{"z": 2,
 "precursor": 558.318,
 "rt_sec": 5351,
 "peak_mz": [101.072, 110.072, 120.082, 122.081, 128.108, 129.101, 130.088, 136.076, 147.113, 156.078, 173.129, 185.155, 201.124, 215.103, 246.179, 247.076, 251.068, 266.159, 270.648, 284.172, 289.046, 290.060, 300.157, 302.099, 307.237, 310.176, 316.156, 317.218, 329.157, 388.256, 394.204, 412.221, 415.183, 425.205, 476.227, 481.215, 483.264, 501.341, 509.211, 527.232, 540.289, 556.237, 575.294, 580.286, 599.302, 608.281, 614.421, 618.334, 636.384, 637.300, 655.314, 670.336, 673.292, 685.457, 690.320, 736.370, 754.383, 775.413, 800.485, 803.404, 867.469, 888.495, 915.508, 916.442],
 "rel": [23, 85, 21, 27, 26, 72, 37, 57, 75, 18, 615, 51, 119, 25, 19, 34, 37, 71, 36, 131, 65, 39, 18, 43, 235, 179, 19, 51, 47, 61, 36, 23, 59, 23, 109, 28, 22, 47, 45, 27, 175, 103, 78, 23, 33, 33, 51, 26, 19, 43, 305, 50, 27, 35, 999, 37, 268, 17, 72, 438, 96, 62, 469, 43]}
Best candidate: SIDDALIAAVK, probability 0.99
Calculated monoisotopic mass: 1114.6234 Da; Backbone bonds with an ion: 9 of 10; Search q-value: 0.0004; Precursor neutral mass: 1114.621 Da; Order not shown by the fragments: S1-I2
Peak annotations: y1-H2O = 129.101 | y1-NH3 = 130.088 | y1 = 147.113 | a2 = 173.129 | b2 = 201.124 | y2 = 246.179 | internal DAL = 300.157 | internal DDA = 302.099 | b3 = 316.156 | y3 = 317.218 | y4 = 388.256 | internal IDDA = 415.183 | y5 = 501.341 | y6 = 614.421 | y7 = 685.457 | y8 = 800.485 | y9 = 915.508
Probably mixed in: RGDFVDILVDGAQHK [z=3] - y2 = 284.172 | b3 = 329.157 | b4 = 476.227 | y4 = 483.264 | y5 = 540.289 | b5 = 575.294 | y6 = 655.314 | b6 = 690.320 | y7 = 754.383 | b7 = 803.404 | y8 = 867.469

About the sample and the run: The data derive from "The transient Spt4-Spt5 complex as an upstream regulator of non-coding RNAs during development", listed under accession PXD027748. The sample under study is from Paramecium tetraurelia. Sample conditions: material: whole-cell extract; time: beginning of sexual cycle (meiosis); medium: WGP medium, then starved; extract: anti-FLAG immunoprecipitate. Protease: trypsin. MS used: Q Exactive.